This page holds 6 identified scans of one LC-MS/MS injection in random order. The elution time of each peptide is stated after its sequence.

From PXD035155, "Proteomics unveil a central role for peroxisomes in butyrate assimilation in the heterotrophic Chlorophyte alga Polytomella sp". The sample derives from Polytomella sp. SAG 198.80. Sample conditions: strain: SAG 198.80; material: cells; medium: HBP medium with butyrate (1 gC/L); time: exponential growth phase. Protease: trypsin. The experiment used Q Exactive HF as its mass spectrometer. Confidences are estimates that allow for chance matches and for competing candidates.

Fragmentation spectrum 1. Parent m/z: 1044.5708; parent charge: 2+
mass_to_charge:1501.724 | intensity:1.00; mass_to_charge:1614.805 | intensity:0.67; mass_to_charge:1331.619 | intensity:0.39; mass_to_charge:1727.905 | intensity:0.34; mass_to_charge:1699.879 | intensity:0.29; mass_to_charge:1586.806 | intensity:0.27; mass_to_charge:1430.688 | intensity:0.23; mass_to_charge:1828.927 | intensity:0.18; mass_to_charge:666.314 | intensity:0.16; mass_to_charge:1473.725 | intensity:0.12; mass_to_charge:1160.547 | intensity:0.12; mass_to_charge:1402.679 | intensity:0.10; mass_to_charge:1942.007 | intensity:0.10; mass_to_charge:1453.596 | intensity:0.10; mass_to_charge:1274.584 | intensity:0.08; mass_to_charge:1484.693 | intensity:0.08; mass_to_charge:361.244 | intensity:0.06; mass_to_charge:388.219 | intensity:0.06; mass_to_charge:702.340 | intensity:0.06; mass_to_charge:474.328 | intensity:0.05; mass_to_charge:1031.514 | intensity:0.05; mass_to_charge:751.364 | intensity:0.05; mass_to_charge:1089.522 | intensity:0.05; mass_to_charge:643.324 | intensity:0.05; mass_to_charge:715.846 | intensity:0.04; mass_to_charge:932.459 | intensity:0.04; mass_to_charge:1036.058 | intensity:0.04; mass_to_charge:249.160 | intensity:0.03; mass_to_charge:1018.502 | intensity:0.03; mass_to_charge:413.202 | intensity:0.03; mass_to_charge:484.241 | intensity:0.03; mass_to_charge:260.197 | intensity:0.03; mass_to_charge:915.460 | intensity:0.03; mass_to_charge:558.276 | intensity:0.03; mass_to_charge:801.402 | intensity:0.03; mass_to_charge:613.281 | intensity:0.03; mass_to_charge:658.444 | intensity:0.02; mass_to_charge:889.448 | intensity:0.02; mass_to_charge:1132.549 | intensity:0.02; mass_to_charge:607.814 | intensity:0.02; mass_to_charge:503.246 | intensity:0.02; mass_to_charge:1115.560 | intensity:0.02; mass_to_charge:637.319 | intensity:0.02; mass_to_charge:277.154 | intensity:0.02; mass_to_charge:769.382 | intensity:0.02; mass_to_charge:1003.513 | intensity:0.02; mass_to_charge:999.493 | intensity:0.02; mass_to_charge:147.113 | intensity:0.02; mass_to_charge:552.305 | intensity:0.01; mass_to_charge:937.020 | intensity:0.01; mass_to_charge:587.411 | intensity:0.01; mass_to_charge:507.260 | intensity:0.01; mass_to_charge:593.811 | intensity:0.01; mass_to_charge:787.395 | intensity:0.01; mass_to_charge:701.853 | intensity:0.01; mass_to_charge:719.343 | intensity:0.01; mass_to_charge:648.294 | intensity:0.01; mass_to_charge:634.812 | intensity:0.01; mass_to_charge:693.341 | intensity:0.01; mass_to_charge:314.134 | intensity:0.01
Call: (ac)-SSPVAEYRVENGVAIITLK 99%
Peaks accounted for:
mz,ion
147.113,y1
260.197,y2
361.244,y3
474.328,y4
587.411,y5
658.444,y6
314.134,b3
413.202,b4
484.241,b5
613.281,b6
1031.514,b9
1160.547,b10
1331.619,b12
666.314,b12 2+
1430.688,b13
715.846,b13 2+
1501.724,b14
751.364,b14 2+
1614.805,b15
1727.905,b16
1828.927,b17
1942.007,b18
507.260,b9-H2O 2+
1484.693,b14-NH3
1003.513,a9
1473.725,a14
1586.806,a15
1036.058,prec-NH3 2+
tR = 43.9 min

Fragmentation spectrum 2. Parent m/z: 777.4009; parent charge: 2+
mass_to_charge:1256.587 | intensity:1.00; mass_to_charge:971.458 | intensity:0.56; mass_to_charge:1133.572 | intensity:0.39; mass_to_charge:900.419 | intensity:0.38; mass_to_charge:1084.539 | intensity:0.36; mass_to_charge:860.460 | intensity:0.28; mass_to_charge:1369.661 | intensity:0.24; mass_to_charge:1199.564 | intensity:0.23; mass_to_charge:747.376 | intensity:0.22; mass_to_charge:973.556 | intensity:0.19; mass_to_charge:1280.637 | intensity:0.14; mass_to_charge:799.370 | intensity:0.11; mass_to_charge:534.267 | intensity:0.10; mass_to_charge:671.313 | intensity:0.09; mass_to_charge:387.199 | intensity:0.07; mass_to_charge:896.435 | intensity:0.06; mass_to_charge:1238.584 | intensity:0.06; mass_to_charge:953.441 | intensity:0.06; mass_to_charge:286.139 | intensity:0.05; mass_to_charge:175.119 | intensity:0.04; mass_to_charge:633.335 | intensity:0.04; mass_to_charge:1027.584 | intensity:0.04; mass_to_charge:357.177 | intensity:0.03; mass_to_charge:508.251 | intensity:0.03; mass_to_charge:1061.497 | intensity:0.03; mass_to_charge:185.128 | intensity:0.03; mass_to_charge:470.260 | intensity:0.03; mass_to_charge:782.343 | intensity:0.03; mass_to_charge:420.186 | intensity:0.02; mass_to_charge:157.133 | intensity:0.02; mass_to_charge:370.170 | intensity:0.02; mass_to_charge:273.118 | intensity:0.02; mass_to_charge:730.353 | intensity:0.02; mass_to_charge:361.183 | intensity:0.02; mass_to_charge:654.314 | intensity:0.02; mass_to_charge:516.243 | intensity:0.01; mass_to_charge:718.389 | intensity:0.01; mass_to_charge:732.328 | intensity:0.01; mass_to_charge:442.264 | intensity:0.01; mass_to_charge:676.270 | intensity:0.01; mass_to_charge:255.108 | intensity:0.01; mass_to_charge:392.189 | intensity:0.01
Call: LAIGDLATQYFADR 99%
Peaks accounted for:
mz,ion
175.119,y1
361.183,y3
508.251,y4
671.313,y5
799.370,y6
900.419,y7
971.458,y8
1084.539,y9
1199.564,y10
1256.587,y11
1369.661,y12
185.128,b2
470.260,b5
273.118,y2-NH3
782.343,y6-NH3
953.441,y8-H2O
1238.584,y11-H2O
157.133,a2
442.264,a5
286.139,internal IGD
357.177,internal AIGD
Likely interfering peptide: GTNFC(cam)LINVFPDR (2+), giving y3 387.199, b4 420.186, y4 534.267, y5 633.335, y6 747.376, y7 860.460, y9 1133.572, y10 1280.637
tR = 47.8 min

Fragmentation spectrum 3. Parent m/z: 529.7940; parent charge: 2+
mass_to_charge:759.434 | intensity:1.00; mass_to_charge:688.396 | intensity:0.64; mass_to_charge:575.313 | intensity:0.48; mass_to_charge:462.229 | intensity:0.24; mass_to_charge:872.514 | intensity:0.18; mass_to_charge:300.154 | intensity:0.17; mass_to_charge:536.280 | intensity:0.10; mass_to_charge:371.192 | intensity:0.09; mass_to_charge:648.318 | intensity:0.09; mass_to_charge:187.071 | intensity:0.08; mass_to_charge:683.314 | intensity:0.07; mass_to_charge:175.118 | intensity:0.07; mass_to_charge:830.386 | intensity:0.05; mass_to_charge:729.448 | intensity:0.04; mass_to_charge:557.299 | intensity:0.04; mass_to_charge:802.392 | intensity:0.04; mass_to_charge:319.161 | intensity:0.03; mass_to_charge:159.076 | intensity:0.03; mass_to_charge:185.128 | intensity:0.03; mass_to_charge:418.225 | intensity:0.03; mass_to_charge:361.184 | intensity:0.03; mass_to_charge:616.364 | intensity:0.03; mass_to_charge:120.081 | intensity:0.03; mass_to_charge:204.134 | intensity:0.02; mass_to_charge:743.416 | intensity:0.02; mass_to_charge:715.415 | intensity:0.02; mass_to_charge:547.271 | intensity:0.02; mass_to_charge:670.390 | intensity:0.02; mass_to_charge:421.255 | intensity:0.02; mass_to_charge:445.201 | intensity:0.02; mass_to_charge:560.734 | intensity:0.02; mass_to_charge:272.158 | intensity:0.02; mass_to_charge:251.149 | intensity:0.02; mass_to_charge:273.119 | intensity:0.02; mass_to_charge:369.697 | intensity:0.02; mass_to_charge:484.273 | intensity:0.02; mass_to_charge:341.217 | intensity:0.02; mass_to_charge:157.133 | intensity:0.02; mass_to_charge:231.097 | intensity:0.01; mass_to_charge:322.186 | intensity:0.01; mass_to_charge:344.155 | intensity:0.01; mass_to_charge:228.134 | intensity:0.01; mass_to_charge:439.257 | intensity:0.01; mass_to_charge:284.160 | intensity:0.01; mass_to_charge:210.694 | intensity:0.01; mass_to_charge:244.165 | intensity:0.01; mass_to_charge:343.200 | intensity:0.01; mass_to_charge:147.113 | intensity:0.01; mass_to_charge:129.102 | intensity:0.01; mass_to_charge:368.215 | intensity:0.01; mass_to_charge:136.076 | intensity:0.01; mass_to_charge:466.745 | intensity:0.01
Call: DALALLTADR 99%
Peaks accounted for:
mz,ion
175.118,y1
361.184,y3
462.229,y4
575.313,y5
688.396,y6
759.434,y7
872.514,y8
187.071,b2
300.154,b3
371.192,b4
484.273,b5
273.119,y2-NH3
344.155,y3-NH3
445.201,y4-NH3
557.299,y5-H2O
670.390,y6-H2O
159.076,a2
272.158,a3
157.133,internal AL-CO
185.128,internal AL
tR = 37.1 min

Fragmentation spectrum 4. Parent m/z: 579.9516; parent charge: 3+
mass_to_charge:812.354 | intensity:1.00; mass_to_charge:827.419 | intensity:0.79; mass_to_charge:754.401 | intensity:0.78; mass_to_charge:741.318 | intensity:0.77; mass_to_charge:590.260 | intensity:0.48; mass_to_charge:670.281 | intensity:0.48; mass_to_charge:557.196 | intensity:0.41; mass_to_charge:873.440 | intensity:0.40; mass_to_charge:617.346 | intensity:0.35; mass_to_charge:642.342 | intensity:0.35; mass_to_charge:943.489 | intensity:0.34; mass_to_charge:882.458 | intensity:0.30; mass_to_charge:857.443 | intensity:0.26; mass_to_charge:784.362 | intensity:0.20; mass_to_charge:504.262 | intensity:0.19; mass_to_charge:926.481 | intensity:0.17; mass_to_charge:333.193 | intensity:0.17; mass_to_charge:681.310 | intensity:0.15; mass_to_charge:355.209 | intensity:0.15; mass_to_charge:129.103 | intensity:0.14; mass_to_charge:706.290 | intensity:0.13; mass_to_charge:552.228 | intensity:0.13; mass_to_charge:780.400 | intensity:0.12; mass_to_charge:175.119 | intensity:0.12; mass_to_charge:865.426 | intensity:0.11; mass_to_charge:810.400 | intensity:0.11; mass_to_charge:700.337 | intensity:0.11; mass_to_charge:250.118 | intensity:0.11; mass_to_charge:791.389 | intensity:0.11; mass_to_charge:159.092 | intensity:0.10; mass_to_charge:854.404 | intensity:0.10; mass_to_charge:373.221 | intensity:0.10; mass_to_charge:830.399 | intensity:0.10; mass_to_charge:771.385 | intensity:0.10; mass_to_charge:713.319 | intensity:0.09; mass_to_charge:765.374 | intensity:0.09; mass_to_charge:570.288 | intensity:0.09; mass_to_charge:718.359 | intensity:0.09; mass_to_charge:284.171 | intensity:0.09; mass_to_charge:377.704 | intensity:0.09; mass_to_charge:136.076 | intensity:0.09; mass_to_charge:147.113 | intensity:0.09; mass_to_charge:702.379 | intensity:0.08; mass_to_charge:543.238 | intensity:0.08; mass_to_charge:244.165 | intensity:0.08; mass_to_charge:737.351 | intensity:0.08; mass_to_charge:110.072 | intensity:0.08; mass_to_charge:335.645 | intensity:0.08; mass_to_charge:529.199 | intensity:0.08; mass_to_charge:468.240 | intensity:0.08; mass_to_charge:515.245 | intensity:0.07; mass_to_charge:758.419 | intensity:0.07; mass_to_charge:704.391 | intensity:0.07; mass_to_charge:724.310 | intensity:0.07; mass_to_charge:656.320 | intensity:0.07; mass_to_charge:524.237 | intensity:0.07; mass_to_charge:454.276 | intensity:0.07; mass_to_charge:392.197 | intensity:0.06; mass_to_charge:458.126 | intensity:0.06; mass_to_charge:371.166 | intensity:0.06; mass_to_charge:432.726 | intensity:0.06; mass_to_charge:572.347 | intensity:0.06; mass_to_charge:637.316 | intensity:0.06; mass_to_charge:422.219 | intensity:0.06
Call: HC(cam)C(cam)VLAAVGQGMVAHK 99%
Peaks accounted for:
mz,ion
147.113,y1
284.171,y2
355.209,y3
454.276,y4
642.342,y6
827.419,y8
926.481,y9
458.126,b3
557.196,b4
670.281,b5
335.645,b5 2+
741.318,b6
371.166,b6 2+
812.354,b7
129.103,y1-H2O
810.400,y8-NH3
529.199,a4
713.319,a6
784.362,a7
110.072,H immonium
tR = 18.9 min

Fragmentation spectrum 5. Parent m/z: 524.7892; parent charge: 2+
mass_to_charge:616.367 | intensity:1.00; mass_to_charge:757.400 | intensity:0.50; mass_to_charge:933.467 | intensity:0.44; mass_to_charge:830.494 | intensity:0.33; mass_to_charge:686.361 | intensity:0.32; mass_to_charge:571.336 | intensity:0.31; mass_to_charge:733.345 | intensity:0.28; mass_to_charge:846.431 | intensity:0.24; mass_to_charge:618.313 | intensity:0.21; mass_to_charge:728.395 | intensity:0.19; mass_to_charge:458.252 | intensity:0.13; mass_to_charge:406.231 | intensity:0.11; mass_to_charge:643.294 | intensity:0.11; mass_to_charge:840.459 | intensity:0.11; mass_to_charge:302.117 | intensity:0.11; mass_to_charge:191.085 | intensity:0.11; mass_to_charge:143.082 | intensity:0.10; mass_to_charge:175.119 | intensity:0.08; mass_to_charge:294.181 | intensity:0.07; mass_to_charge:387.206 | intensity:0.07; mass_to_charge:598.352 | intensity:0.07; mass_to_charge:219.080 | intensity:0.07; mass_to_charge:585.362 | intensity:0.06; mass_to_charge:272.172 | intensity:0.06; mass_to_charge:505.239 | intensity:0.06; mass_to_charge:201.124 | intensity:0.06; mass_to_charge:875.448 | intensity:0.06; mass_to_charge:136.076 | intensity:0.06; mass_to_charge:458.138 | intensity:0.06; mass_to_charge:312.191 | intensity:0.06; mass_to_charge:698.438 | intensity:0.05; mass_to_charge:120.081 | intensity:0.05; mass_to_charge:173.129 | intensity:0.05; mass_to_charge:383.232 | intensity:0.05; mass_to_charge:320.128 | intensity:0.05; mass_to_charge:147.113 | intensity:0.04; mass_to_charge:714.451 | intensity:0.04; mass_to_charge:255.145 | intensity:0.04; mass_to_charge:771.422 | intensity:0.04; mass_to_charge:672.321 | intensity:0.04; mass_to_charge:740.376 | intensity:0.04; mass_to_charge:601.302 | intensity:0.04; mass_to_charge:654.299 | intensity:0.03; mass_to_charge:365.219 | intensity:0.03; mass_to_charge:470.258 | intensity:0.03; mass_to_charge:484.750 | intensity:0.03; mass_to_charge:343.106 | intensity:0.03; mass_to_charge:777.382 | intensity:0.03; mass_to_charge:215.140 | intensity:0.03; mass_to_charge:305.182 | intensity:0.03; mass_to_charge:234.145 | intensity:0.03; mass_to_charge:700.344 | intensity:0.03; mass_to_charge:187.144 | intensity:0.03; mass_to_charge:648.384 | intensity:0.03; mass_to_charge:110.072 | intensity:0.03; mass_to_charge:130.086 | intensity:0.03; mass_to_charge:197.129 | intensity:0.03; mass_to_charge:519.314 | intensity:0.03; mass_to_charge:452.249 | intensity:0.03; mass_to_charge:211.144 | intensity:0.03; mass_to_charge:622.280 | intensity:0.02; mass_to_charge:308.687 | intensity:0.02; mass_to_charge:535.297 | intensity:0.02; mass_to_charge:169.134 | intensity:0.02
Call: SMTLPLTASK 99%
Peaks accounted for:
mz,ion
147.113,y1
234.145,y2
305.182,y3
406.231,y4
519.314,y5
616.367,y6
308.687,y6 2+
830.494,y8
219.080,b2
320.128,b3
130.086,y1-NH3
598.352,y6-H2O
302.117,b3-H2O
191.085,a2
294.181,internal TLP-H2O
312.191,internal TLP
383.232,internal PLTA
470.258,internal PLTAS
tR = 23.8 min

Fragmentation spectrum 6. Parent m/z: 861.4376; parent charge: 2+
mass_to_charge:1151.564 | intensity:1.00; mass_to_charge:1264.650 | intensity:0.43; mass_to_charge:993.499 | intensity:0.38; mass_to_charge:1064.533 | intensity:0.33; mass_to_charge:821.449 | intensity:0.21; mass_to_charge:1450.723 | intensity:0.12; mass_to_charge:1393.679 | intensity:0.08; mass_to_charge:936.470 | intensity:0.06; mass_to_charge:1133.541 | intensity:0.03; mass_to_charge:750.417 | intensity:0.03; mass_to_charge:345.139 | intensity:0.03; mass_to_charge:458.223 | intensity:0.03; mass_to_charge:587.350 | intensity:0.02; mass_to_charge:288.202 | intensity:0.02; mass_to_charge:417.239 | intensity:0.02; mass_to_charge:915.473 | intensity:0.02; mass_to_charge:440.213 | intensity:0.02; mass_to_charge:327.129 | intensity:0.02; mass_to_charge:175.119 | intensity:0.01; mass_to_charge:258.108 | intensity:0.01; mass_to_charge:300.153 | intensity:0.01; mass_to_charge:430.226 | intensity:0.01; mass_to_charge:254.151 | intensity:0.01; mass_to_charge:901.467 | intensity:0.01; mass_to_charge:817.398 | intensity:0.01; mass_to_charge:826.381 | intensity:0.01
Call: LSAGEISAGDAYAVEIR 99%
Peaks accounted for:
mz,ion
175.119,y1
288.202,y2
417.239,y3
587.350,y5
750.417,y6
821.449,y7
936.470,y8
993.499,y9
1064.533,y10
1151.564,y11
1264.650,y12
1393.679,y13
1450.723,y14
458.223,b5
254.151,b3-H2O
440.213,b5-H2O
430.226,a5
258.108,internal AGE
300.153,internal GEI
345.139,internal SAGE
tR = 32.4 min